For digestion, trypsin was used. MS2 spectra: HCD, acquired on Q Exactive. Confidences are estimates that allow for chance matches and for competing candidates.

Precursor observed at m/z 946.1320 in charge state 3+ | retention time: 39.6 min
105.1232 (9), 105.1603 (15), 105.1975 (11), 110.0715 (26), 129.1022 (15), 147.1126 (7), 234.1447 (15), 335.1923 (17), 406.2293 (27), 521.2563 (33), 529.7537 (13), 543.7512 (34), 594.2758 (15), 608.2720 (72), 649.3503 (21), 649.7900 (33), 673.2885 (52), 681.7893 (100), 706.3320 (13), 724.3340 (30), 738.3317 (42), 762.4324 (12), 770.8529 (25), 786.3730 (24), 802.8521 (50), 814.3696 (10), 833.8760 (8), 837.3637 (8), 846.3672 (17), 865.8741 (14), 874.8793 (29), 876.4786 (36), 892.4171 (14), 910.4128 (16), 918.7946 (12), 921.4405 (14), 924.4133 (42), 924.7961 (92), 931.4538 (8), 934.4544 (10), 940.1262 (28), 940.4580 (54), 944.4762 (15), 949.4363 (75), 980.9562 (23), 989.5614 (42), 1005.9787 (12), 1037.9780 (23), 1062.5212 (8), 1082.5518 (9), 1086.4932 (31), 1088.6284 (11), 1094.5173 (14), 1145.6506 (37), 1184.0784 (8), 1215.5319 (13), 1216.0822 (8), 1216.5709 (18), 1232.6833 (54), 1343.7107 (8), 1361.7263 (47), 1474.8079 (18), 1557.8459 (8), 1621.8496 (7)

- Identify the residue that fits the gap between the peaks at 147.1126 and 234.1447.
  A difference of 87.0321 is observed; it matches serine (S), residue mass 87.0320.

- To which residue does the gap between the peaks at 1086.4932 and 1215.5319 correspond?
  A gap of 129.0387 fits glutamate (E), residue mass 129.0426.

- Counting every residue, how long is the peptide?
  Peptide length = 25 residues.

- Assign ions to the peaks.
  y1 = 147.1126 | y2 = 234.1447 | y3 = 335.1923 | y4 = 406.2293 | y5 = 521.2563 | y6 = 649.3503 | y7 = 762.4324 | y8 = 876.4786 | y9 = 989.5614 | y10 = 1088.6284 | y11 = 1145.6506 | y12 = 1232.6833 | y13 = 1361.7263 | y14 = 1474.8079 | y15 = 1621.8496 | y17^2 = 944.4762 | y19^2 = 1082.5518 | b6 = 673.2885 | b7 = 786.3730 | b8 = 949.4363 | b9 = 1086.4932 | b9^2 = 543.7512 | b10 = 1215.5319 | b10^2 = 608.2720 | b11^2 = 681.7893 | b12^2 = 738.3317 | b13^2 = 802.8521 | b14^2 = 846.3672 | b15^2 = 874.8793 | b16^2 = 924.4133 | b17^2 = 980.9562 | b18^2 = 1037.9780 | b19^2 = 1094.5173 | b21^2 = 1216.0822 | y1-H2O = 129.1022 | y13-H2O = 1343.7107 | y15-CH4SO = 1557.8459 | b14-H2O^2 = 837.3637 | b15-H2O^2 = 865.8741 | a8 = 921.4405 | parent-CH4SO^3 = 924.7961 | parent-H2O^3 = 940.1262 | parent-NH3^3 = 940.4580 | H immonium = 110.0715

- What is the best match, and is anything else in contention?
  TREGNDLYHEM(+15.99)IESGVINLKDATSK (confidence 99%)

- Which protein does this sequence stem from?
  ATP synthase F(1) complex subunit beta, mitochondrial (ATP5F1B, P06576), residues 240 to 264.

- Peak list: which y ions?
  y1, y2, y3, y4, y5, y6, y7, y8, y9, y10, y11, y12, y13, y14, y15, y17 and y19.

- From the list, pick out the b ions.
  b6, b7, b8, b9, b10, b11, b12, b13, b14, b15, b16, b17, b18, b19 and b21.